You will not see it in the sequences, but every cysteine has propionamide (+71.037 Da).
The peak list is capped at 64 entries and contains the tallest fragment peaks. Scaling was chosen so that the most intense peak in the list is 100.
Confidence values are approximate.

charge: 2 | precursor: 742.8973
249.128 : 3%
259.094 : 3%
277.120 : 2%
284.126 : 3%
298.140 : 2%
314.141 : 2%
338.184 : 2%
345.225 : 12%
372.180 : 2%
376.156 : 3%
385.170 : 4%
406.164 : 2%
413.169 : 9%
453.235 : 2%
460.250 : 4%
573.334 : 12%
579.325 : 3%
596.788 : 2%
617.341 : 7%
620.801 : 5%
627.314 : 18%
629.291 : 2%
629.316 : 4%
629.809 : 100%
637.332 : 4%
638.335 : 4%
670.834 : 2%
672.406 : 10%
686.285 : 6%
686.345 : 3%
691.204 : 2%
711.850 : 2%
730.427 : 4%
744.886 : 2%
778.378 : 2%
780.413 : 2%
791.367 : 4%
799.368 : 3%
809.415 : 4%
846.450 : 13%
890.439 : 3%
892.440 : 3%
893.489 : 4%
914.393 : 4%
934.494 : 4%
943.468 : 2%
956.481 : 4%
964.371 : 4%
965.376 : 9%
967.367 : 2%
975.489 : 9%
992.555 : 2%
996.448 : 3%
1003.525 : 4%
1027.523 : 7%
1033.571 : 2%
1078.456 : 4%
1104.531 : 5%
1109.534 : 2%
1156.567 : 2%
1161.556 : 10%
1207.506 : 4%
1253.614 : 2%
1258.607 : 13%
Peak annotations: 259.094 -> internal EE, 284.126 -> internal PGE, 345.225 -> y3, 413.169 -> internal PGEE, 460.250 -> y4, 573.334 -> y5, 620.801 -> y11-H2O^2, 629.809 -> y11^2, 672.406 -> y6, 686.285 -> internal PGEECV, 686.345 -> y12^2, 846.450 -> y7, 975.489 -> y8, 1104.531 -> y9, 1161.556 -> y10, 1258.607 -> y11
Peptide matches:
1) LLPGEECVLDGLR (0.99)
PTMs: only the fixed ones; Molecular formula: C64H109N17O21S; Precursor error: +6.4 ppm; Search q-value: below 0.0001

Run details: The sample was sourced from Homo sapiens. The sample: material: cerebral cortex; clinical group: chronic traumatic encephalopathy; extract: sarkosyl-insoluble fraction. The protease used was trypsin. Instrument for these spectra: timsTOF Pro.